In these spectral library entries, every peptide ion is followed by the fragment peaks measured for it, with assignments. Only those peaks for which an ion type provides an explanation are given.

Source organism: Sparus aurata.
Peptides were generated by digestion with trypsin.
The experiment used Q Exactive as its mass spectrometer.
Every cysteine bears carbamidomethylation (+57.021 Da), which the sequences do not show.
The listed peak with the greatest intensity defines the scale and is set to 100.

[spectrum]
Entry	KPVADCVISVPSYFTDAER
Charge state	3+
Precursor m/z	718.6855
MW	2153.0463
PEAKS
175.118 | 22 [y1]; 375.197 | 17 [y3]; 543.247 | 24 [y9^2]; 591.272 | 18 [y5]; 671.314 | 15 [b6];
738.339 | 24 [y6]; 770.383 | 31 [b7]; 901.399 | 20 [y7]; 952.489 | 24 [b9-18]; 970.503 | 16 [b9];
988.432 | 30 [y8]; 1051.552 | 12 [b10-18]; 1069.572 | 16 [b10]; 1085.486 | 100 [y9]
Estimated probability: 0.90